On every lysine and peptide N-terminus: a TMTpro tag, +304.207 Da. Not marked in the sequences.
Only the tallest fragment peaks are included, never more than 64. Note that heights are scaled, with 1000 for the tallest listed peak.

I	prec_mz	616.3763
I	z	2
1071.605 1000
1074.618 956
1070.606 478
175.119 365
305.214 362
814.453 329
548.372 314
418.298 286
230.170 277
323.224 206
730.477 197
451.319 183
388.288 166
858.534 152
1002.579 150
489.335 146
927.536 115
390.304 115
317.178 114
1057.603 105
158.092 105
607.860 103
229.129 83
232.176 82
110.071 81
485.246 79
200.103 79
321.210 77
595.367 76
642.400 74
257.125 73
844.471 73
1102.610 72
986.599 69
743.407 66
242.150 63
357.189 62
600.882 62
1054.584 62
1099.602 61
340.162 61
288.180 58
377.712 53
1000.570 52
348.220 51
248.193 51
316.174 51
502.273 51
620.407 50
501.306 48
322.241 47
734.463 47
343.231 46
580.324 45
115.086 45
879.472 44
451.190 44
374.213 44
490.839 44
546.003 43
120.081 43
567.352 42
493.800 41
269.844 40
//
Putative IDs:
1. LAQIQQAR (0.99)
Modifications: only the fixed ones
Monoisotopic mass: 1230.7369 Da
Error: +0.9 ppm
Protein: Double-stranded RNA-binding protein Staufen homolog 2 (Stau2, Q8CJ67)
Position in protein: 312-319
Measured neutral mass: 1230.738 Da
Interpreted peaks:
158.092 → y_1-NH3
175.119 → y_1
229.129 → y_2-NH3
305.214 → cleaved tag
357.189 → y_3-NH3
374.213 → y_3
390.304 → a_1
418.298 → b_1
485.246 → y_4-NH3
489.335 → b_2
502.273 → y_4
607.860 → prec-NH3 2+
730.477 → b_4
814.453 → y_7
858.534 → b_5
986.599 → b_6

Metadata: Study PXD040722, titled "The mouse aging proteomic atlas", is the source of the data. Species: Mus musculus. Sample conditions: strain: C57BL/6J; genotype: wild type; mixed in run: ages 6, 15, 24 and 30 months. enzyme=trypsin. Instrument | Orbitrap Fusion Lumos.